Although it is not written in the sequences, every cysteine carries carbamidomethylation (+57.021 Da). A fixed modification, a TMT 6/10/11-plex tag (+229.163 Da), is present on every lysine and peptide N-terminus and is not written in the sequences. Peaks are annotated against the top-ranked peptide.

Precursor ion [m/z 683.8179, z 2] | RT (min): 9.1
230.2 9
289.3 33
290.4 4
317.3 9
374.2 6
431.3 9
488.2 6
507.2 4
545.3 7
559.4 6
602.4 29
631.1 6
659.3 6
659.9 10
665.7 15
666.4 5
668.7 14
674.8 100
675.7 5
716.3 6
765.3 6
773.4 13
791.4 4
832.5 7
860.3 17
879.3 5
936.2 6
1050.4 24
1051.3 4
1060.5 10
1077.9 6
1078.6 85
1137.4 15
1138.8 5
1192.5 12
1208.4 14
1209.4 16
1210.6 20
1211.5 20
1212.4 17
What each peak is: 289.3 (y3 or a1), 317.3 (b1), 374.2 (b2), 431.3 (b3), 488.2 (b4), 507.2 (y4), 545.3 (b5), 602.4 (b6), 659.3 (b7), 674.8 (parent-H2O^2), 716.3 (b8), 765.3 (y8), 773.4 (b9), 832.5 (a10), 860.3 (b10), 879.3 (y10), 1050.4 (y13), 1051.3 (y13 13C), 1060.5 (b11-H2O), 1078.6 (b11), 1192.5 (b13)
Top candidate: SGGGGGGGGSW(+31.99)GGR
Posterior probability: 90%
Chemical formula: C51[13C]4H84N19[15N]O21 | Monoisotopic mass: 1365.6224 Da | Precursor error: -0.9 ppm | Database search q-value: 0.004 | Source protein: Heterogeneous nuclear ribonucleoprotein A0 (Hnrnpa0, Q9CX86) | Taxon: Mus musculus | Observed mass: 1365.621 Da | Order not shown by the fragments: none

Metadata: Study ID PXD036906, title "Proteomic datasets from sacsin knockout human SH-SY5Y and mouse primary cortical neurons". Derived from Mus musculus. Proteins were digested with trypsin. Frag. method: CID. Fragment m/z values are accurate only to about 0.5.